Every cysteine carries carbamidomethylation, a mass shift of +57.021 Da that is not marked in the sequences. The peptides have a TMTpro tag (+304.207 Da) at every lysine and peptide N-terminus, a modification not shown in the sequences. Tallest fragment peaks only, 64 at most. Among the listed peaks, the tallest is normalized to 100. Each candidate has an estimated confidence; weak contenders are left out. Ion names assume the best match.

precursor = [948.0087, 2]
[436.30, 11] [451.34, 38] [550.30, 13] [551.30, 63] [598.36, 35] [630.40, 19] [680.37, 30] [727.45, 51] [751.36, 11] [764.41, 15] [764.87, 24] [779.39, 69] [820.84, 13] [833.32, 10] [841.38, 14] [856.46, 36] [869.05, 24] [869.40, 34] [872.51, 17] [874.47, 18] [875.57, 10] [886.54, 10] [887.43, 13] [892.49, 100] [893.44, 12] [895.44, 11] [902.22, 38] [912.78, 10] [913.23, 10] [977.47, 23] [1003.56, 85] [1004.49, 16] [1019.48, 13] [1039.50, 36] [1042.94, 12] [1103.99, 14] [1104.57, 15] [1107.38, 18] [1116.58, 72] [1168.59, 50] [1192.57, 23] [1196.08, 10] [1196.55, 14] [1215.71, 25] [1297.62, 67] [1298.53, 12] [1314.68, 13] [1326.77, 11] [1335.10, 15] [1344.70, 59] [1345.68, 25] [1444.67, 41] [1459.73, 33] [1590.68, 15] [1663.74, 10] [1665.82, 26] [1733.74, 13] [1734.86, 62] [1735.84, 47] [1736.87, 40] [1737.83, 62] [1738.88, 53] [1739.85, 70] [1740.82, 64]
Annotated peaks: 451.34: y1 +K, 598.36: y2 +F, 727.45: y3 +E, 856.46: y4 +E, 1003.56: y5 +F, 1116.58: y6 +I, 1215.71: y7 +V, 1344.70: y8 +E, 1459.73: y9 +D, 436.30: b1 +M, 551.30: b2 +D, 680.37: b3 +E, 779.39: b4 +V, 892.49: b5 +I, 1039.50: b6 +F, 1168.59: b7 +E, 1297.62: b8 +E, 1444.67: b9 +F, 1326.77: y8-H2O, 874.47: b5-H2O, 751.36: a4, 875.57: b5-H2O iso1, 893.44: b5 iso1, 1004.49: y5 iso1, 1298.53: b8 iso1, 1345.68: y8 iso1
Sequences that fit:
- MDEVIFEEFK (99%)
Mods: only the fixed ones
Chemical formula: C75[13C]14H137N13[15N]4O25S
Calculated monoisotopic mass: 1894.0043 Da
Precursor error: -0.8 ppm
Intensity explained: 53%
Bond coverage: 9 of 9
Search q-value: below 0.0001
Protein: Transcription termination factor Rho (rho, A0A291QGB5)
Location: 577-586
Taxon: Streptomyces formicae
Precursor neutral mass: 1894.003 Da

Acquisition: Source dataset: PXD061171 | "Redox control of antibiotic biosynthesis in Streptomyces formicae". The sample analysed here came from Streptomyces formicae. Sample details: material: whole-cell biomass; medium: SFM agar; time: 5 days growth. Protease for the digest: trypsin. The instrument in this experiment was Orbitrap Eclipse; ions were fragmented by CID. Low-resolution MS/MS; allow 0.5 m/z on fragment masses.